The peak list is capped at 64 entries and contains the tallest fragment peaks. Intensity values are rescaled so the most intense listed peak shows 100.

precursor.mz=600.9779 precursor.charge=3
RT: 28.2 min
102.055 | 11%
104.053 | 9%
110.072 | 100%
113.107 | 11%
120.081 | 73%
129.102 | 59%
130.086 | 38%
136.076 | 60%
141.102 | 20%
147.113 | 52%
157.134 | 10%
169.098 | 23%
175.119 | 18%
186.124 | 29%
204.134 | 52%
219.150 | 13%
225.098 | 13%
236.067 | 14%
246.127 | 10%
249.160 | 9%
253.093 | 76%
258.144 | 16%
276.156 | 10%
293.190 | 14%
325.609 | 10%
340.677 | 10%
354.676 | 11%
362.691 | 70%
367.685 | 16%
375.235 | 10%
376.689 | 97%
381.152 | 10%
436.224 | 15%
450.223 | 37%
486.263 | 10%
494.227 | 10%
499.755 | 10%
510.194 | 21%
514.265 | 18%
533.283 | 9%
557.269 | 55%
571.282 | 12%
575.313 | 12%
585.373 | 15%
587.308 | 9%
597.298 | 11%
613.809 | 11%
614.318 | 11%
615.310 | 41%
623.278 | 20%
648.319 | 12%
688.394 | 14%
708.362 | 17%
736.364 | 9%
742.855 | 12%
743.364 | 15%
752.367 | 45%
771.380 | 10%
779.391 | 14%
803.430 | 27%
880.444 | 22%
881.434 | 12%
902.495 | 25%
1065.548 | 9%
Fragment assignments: {"147.113": "y1+ +K", "276.156": "y2+ +E", "494.227": "y4+ +SM", "708.362": "y6+ +TL", "779.391": "y7+ +A", "880.444": "y8+ +T", "533.283": "y9++ +K[Carbamidomethyl]", "253.093": "b2+ +DH", "381.152": "b3+ +Q", "510.194": "b4+ +E", "623.278": "b5+ +I", "736.364": "b6+ +L", "129.102": "y1-H2O+", "130.086": "y1-NH3+", "258.144": "y2-H2O+", "225.098": "a2+", "102.055": "immonium E", "104.053": "immonium M", "110.072": "immonium H"}
Potential peptides:
- DHQEILK[Carbamidomethyl]TATLSMEK [0.90]
Modified residues: carbamidomethylation on K7
Molecular formula: C76H129N21O27S
Cleavages seen: 11 of 14
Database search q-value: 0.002
Taxon: Salmo salar
Measured neutral mass: 1799.912 Da
Residues the ladder does not order: D1-H2, T10-L11, S12-M13

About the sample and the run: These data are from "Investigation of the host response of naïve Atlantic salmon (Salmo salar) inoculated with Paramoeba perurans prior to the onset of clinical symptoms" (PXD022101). Sample organism: Salmo salar. Sample details: material: blood serum. Digestion: trypsin. MS2 spectra: HCD, acquired on Q Exactive.